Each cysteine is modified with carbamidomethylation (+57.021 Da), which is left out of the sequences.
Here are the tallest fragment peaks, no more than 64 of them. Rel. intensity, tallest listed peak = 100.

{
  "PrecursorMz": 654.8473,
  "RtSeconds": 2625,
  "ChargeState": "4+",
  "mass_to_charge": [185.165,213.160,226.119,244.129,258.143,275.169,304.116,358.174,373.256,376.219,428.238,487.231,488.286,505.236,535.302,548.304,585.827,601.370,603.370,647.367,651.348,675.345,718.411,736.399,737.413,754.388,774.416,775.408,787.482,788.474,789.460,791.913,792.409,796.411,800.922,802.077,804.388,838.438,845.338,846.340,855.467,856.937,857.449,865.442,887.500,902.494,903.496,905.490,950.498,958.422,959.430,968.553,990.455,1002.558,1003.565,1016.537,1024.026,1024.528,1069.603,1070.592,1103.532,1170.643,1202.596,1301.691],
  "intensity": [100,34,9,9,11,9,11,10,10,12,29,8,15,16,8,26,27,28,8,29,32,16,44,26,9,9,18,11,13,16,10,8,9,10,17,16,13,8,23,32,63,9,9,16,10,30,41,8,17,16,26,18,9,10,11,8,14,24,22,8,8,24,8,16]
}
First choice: VLNDKFGIEEGLMTTIHAVTATQK
Confidence: 0.99
Mods: none; Molecular formula: C115H190N30O37S; Theoretical neutral mass: 2615.3629 Da; Error: -1.1 ppm; Explained intensity: 62%; Backbone bonds with an ion: 18 of 23; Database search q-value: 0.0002; Order not shown by the fragments: V1-L2, N3-K5, T20-A21, Q23-K24
Peaks accounted for:
- 185.17: a2
- 213.16: b2
- 244.13: internal DK
- 258.14: y2-NH3
- 275.17: y2
- 358.17: internal NDK
- 376.22: y3
- 428.24: y8²⁺
- 535.30: y10²⁺
- 548.30: y5
- 585.83: y11²⁺
- 647.37: y6
- 651.35: y12²⁺
- 718.41: y7
- 736.40: y14²⁺
- 774.42: b7
- 791.91: y15-H2O²⁺
- 792.41: y15-NH3²⁺
- 800.92: y15²⁺
- 802.08: y22³⁺
- 838.44: y8-NH3
- 855.47: y8
- 856.94: y16-NH3²⁺
- 865.44: y16²⁺
- 887.50: b8
- 950.50: y18²⁺
- 968.55: y9
- 1016.54: b9
- 1024.03: y19²⁺
- 1024.53: y19²⁺ isotope
- 1069.60: y10
- 1170.64: y11
- 1202.60: b11
- 1301.69: y12
Likely interfering peptide: GHYTEGAELVDSVLDVVR, 3+, precursor 653.66. Ions: y3 373.26, y4 488.29, y5 601.37, b8 845.34, y8 902.49, b9 958.42

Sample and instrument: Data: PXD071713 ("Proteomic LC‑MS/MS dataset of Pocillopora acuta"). The sample was prepared from Pocillopora acuta. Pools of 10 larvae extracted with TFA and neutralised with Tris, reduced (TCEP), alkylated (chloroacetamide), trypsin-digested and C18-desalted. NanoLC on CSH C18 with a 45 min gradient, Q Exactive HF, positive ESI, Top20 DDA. The sample: material: whole larvae (pool of 10); time: stage 4 settler. Protein cleavage by trypsin. Run on Q Exactive HF, fragmented with HCD.